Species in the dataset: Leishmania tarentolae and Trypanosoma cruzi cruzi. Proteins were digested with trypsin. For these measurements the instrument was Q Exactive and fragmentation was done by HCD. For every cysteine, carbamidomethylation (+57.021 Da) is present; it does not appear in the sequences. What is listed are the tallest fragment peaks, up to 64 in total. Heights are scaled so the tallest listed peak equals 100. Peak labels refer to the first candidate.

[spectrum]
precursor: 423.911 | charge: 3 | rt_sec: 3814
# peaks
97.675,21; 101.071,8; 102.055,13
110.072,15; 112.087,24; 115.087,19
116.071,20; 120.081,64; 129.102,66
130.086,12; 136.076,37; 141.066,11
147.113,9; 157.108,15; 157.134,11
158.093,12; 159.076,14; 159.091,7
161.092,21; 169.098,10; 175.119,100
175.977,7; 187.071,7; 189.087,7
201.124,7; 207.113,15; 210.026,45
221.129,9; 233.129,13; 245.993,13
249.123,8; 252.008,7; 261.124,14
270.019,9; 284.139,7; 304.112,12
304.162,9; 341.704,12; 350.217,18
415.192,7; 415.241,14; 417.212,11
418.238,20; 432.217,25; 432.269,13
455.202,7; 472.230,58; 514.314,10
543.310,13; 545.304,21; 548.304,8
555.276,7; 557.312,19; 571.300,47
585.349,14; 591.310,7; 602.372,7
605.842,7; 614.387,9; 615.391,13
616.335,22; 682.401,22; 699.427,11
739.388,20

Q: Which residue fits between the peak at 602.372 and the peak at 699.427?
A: The spacing of 97.055 matches proline (P), whose residue mass is 97.053.

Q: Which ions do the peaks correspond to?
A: 175.12 y1 +R, 432.27 y3 +TR, 602.37 y5 +AV, 699.43 y6 +P, 350.22 y6^2, 557.31 y9^2 +WEV, 472.23 b3 +RWE, 571.30 b4 +V, 739.39 b6 +PA, 548.30 b9^2 +VTR, 157.11 y1-H2O, 158.09 y1-NH3, 415.24 y3-NH3, 514.31 y4-NH3, 585.35 y5-NH3, 682.40 y6-NH3, 341.70 y6-NH3^2, 455.20 b3-NH3, 418.24 precursor-NH3^3, 102.06 imm E, 112.09 imm R-NH3, 159.09 imm W

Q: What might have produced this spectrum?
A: RWEVPAVTRR
Conf.: 99%

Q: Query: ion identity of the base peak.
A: The peak at m/z 175.119 is y1: the last residue (R), charge 1+.

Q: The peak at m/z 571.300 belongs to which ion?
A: m/z 571.300: b4, the first 4 residues (RWEV), charge 1+.